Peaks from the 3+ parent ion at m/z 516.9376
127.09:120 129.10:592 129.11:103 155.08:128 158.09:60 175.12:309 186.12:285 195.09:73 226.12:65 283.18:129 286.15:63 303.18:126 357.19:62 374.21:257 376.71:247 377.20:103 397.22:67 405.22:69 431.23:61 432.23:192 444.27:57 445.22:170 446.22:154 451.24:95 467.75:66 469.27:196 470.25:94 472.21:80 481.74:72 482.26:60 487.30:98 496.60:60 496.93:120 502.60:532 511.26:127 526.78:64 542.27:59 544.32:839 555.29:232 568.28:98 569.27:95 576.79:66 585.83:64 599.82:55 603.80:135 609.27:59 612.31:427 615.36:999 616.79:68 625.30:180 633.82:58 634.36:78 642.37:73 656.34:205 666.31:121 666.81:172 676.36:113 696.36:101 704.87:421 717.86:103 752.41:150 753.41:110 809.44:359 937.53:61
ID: [Carbamyl]-PGKNGDKGHAGLAGAR [0.99]
Chemical formula: C63H105N25O21
Protein: Collagen alpha-2(I) chain (COL1A2, P08123)
Protein's organism: Homo sapiens
Measured neutral mass: 1547.791 Da
Order not shown by the fragments: G14-A15
Fragment ions: y1 (175.12), y3 (303.18), y4 (374.21), y5 (487.30), y6 (544.32), y7 (615.36), y8 (752.41), y8²⁺ (376.71), y9 (809.44), y9²⁺ (405.22), y10 (937.53), y10²⁺ (469.27), y11²⁺ (526.78), y12²⁺ (555.29), y13²⁺ (612.31), y14²⁺ (676.36), y14³⁺ (451.24), y15²⁺ (704.87), y15³⁺ (470.25), y1-NH3 (158.09), y3-NH3 (286.15), y4-NH3 (357.19), y13-NH3²⁺ (603.80), y15-NH3²⁺ (696.36), b3-NH3²⁺ (155.08), prec-NH3³⁺ (511.26), int GK (186.12), int GH (195.09)

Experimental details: The sample comes from Homo sapiens. MS2 fragmentation method: HCD.